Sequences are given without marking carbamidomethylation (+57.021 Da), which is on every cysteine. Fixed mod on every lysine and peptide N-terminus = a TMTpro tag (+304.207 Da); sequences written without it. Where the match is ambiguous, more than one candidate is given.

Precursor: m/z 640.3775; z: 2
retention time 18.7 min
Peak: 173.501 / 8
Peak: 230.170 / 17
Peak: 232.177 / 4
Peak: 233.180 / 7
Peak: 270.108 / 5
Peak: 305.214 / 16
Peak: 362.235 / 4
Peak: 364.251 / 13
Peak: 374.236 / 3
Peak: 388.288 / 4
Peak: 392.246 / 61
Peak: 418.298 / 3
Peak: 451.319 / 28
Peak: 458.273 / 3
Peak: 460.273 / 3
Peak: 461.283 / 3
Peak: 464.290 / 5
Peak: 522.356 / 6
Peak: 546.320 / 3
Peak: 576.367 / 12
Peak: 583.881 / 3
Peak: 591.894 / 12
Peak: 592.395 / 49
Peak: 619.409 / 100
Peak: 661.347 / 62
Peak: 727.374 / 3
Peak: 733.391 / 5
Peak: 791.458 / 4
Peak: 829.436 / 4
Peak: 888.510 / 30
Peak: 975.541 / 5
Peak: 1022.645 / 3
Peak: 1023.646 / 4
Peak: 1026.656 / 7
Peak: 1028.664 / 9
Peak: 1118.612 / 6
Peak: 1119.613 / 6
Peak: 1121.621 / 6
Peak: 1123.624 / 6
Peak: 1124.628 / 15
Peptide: SPGDPAK
Assignment confidence: almost certain, 99%
Molecular formula: C44[13C]14H96N10[15N]4O17; Precursor mass error: -1.9 ppm; Explained intensity: 61%; Bond coverage: 6 of 6; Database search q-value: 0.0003; Order taken from the database: none
What each peak is:
- y(3), 619.41
- b(4), 661.35
- b(1), 392.25
- y(6), 888.51
- y(1), 451.32
- whole tag, 305.21
- a(1), 364.25
- y(2), 522.36
- PGD internal, 270.11
- b(6), 829.44
- y(5), 791.46
- b(3), 546.32

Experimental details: Organism(s): Rattus norvegicus. The sample: material: whole brain. The peptides come from proteins digested with trypsin. Instrument: Orbitrap Fusion, HCD.